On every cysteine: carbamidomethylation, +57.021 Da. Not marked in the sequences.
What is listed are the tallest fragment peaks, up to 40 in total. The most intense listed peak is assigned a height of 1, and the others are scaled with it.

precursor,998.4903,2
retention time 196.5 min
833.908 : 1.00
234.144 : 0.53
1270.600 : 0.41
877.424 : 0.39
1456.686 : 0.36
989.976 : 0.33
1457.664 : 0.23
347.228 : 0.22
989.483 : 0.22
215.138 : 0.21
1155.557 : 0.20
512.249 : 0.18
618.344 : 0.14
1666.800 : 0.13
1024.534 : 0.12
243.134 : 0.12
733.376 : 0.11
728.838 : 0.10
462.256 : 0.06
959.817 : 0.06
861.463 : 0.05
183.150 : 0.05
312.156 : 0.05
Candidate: ELSPLWDMYKDGVDISK - probable, 95%
Modified residues: none | Elemental formula: C90H138N20O29S | Precursor error: +0.1 ppm | Intensity explained: 94% | Bonds covered: 12 of 16 | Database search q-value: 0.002 | From protein: Cysteine desulfurase IscS (iscS, Q88PK8) | Location: 382-398 | Organism: Pseudomonas putida | Neutral mass: 1994.966 Da
Peaks accounted for: 215.138 is a2; 234.144 is y2; 243.134 is b2; 312.156 is b3-H2O; 347.228 is y3; 462.256 is y4; 512.249 is int(PLWD); 618.344 is y6; 728.838 is y12++; 733.376 is y7; 833.908 is y14++; 861.463 is y8; 877.424 is y15++; 989.483 is precursor-H2O++; 989.976 is precursor-NH3++; 1024.534 is y9; 1155.557 is y10; 1270.600 is y11; 1456.686 is y12; 1666.800 is y14

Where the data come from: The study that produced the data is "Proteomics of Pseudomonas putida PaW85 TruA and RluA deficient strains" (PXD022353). Source organism: Pseudomonas putida KT2440. Conditions of this sample: strain: PaW85 (KT2440 isogenic); material: whole cells; genotype: rluA deletion; medium: M9 glucose + casamino acids; time: mid-log phase. The digesting enzyme was trypsin. Acquired on LTQ Orbitrap XL.